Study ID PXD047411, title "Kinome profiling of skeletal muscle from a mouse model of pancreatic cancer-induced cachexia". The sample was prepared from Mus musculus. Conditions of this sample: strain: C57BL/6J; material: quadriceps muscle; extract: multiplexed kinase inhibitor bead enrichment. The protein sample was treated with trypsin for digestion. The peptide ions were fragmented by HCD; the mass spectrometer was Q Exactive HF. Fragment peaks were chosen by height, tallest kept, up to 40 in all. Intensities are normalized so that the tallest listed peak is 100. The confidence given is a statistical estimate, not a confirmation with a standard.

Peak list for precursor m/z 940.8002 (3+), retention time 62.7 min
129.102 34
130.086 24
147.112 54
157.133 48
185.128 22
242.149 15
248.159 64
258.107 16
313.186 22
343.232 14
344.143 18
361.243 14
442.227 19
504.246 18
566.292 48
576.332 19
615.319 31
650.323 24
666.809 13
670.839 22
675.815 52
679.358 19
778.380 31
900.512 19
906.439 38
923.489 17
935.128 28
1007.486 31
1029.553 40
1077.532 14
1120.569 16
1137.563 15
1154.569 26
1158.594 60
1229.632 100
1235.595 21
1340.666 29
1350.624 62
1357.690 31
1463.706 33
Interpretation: ALQEAHQQTLDDLQAEED[Dehydrated]KVNTLTK
Est. probability: 70%
Close rivals: something else (prob. 30%)
Peaks accounted for:
129.102 34 y1-H2O
130.086 24 y1-NH3
147.112 54 y1
157.133 48 a2
185.128 22 b2
242.149 15 internal LQ
248.159 64 y2
258.107 16 internal QE
313.186 22 b3
343.232 14 y3-H2O
344.143 18 internal LDD
361.243 14 y3
442.227 19 b4
504.246 18 b9++
566.292 48 ?
576.332 19 y5
615.319 31 y11++
650.323 24 b6
666.809 13 b12-H2O++
670.839 22 y12-NH3++
675.815 52 b12++
679.358 19 ?
778.380 31 b7
900.512 19 y8
906.439 38 b8
923.489 17 ?
935.128 28 precursor-NH3+++
1007.486 31 b9
1029.553 40 y9
1077.532 14 y19-NH3++
1120.569 16 b10
1137.563 15 ?
1154.569 26 y20++
1158.594 60 y10
1229.632 100 y11
1235.595 21 b11
1340.666 29 y12-NH3
1350.624 62 b12
1357.690 31 y12
1463.706 33 b13